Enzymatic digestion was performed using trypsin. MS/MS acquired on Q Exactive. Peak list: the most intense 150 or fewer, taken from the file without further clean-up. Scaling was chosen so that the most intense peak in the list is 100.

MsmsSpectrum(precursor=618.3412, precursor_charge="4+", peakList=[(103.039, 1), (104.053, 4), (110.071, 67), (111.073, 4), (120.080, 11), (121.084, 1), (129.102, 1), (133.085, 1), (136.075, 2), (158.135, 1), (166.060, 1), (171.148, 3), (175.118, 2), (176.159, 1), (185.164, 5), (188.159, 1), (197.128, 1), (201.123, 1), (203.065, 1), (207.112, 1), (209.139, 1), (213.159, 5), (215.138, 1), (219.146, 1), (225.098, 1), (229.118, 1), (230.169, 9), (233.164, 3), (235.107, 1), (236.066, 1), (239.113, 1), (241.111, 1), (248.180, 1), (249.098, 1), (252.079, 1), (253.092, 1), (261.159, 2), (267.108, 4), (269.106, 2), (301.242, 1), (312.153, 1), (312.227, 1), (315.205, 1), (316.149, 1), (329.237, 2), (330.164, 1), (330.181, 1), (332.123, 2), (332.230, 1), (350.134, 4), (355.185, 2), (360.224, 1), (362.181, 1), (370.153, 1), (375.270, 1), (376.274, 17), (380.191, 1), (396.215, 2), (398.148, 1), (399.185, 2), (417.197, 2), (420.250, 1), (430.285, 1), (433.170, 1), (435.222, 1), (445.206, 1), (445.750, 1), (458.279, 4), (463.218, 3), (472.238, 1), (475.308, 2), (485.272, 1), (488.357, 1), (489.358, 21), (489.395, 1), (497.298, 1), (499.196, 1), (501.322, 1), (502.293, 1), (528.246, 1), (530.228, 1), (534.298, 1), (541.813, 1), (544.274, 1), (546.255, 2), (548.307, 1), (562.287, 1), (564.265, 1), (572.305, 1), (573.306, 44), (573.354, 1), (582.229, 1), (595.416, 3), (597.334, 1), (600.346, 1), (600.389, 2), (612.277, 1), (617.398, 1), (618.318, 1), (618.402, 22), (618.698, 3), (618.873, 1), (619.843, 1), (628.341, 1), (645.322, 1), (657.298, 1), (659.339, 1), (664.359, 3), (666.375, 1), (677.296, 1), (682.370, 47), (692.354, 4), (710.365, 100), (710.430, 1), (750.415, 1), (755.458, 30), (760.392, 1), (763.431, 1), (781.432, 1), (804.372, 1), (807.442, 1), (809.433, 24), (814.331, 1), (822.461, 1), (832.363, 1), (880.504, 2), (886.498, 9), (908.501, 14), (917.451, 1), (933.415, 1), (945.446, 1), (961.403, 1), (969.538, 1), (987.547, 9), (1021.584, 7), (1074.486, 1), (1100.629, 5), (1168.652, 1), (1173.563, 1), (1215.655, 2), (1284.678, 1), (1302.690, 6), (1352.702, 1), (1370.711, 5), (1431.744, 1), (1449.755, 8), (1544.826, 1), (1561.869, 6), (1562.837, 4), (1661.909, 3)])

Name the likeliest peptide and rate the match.
[TMT6plex]-VEDHVVLFSDLTMHELK[TMT6plex]
How sure: 99%

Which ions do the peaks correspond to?
b_4 = 710.37, imm. H = 110.07, a_4 = 682.37, b_3 = 573.31, y_4 = 755.46, b_5 = 809.43, y_2 = 489.36, y_1 = 376.27, b_6 = 908.50, imm. F = 120.08, y_5 = 886.50, cleaved tag = 230.17, y_6 = 987.55, y_10 = 1449.76, b_7 = 1021.58, y_9 = 1302.69, VL internal = 213.16, VL-CO internal = 185.16, b_10 = 1370.71, y_7 = 1100.63, FSD internal = 350.13, y_11 = 1562.84, b_4-H2O = 692.35, b_2 = 458.28, imm. H M+1 = 111.07, HE internal = 267.11, imm. M = 104.05, LF-CO internal = 233.16, LFSD internal = 463.22, y_12 = 1661.91, y_8 = 1215.66, MH internal = 269.11, b_1 = 329.24, LF internal = 261.16, a_6 = 880.50, FSD-H2O internal = 332.12, y_3-H2O = 600.39, SDLT internal = 417.20, b_5-H2O^2+ = 396.22, SDL internal = 316.15, LT internal = 215.14, y_10-H2O = 1431.74, VLF internal = 360.22, b_10-H2O = 1352.70, DH internal = 253.09, HE-H2O internal = 249.10, DH-CO internal = 225.10, LT-H2O internal = 197.13, a_2 = 430.29, VVL internal = 312.23, DL internal = 229.12, MHE internal = 398.15, DL-CO internal = 201.12, TMH internal = 370.15, MH-CO internal = 241.11, FS-CO internal = 207.11, TMHE internal = 499.20, DLT-H2O internal = 312.15, a_1 = 301.24, y_9-H2O = 1284.68, HE-CO internal = 239.11, DLT internal = 330.16, b_9^2+ = 628.34, FS internal = 235.11, HEL-H2O internal = 362.18, y_6-H2O = 969.54, b_6-H2O^2+ = 445.75, imm. F M+1 = 121.08, y_11-H2O = 1544.83, SD internal = 203.07, b_8 = 1168.65, y_7-H2O^2+ = 541.81, HEL internal = 380.19, y_6-H2O^2+ = 485.27, b_7-H2O^2+ = 502.29

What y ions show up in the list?
y1, y2, y4, y5, y6, y7, y8, y9, y10, y11 and y12.